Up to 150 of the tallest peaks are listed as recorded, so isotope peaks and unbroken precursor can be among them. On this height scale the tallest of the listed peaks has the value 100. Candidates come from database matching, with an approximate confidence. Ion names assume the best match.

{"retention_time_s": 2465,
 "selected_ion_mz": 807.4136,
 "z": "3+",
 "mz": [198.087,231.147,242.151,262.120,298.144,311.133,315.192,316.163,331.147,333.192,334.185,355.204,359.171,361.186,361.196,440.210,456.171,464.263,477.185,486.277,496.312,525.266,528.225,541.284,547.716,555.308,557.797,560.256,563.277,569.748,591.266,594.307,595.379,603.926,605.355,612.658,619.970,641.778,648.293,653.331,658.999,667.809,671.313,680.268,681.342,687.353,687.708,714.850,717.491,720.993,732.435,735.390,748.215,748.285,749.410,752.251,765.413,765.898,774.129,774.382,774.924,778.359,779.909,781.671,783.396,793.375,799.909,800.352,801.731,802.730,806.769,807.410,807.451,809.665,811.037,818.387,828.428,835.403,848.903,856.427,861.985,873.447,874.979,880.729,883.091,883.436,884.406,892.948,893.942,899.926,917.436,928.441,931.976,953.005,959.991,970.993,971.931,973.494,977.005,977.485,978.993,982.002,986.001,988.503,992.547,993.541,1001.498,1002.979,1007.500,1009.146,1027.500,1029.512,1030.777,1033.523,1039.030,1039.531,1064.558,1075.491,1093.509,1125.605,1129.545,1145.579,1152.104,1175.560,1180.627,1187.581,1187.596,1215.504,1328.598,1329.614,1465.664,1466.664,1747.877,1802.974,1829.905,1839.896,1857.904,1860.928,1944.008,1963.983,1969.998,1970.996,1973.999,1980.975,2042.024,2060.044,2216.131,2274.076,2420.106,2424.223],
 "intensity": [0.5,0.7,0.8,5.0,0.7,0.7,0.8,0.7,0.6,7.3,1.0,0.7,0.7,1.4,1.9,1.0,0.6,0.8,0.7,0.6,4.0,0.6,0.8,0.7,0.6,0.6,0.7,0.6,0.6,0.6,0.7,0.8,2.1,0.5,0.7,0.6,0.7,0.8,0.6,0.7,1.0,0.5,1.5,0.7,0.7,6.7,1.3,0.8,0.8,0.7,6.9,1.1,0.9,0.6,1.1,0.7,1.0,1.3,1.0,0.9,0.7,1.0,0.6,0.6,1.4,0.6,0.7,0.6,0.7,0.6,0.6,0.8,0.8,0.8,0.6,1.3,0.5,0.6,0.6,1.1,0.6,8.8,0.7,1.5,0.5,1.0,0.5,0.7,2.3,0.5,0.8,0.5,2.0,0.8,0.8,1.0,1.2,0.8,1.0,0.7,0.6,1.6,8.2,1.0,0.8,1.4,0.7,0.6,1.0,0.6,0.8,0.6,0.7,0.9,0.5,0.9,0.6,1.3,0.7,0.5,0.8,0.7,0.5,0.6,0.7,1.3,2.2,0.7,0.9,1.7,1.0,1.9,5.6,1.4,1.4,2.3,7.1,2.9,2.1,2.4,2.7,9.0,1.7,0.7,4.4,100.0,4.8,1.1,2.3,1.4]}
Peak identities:
- b3, 262.12
- a4, 333.19
- internal VHP, 334.19
- b4, 361.19
- internal PEND, 456.17
- internal PTLIA, 496.31
- internal PTLIAV, 595.38
- y7, 648.29
- p-NH3^3+, 801.73
- p^3+, 807.41
- y16^2+, 818.39
- y9-NH3, 856.43
- y9, 873.45
- b19-H2O^2+, 970.99
- y19-NH3^2+, 973.49
- y19^2+, 982.00
- y13, 1328.60
- y14, 1465.66
- y20-H2O, 2042.02
- y20, 2060.04
- y22, 2216.13
Sequence: GFGVPTLIAVHPENDPKGEGMAIA, 0.90
PTMs: none
Formula: C108H170N28O33S
Calculated monoisotopic mass: 2419.2206 Da
Precursor error: -0.7 ppm
Source protein: Ketol-acid reductoisomerase (NADP(+)) (ilvC, P58256)
Location: 168-191
Organism: Escherichia coli
Residues whose order the peaks leave open: G1-F2, T6-I8, A9-V10, P12-D15, P16-K17, G18-A24

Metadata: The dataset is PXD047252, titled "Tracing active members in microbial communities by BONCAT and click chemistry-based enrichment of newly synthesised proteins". The study's record names Saccharomyces cerevisiae and Escherichia coli str. K-12 substr. W3110. Sample conditions: extract: newly synthesised protein eluate (amino acid-blocked streptavidin beads). Peptides were produced with trypsin as the protease. The measurements were made on Bruker Daltonics timsTOF series.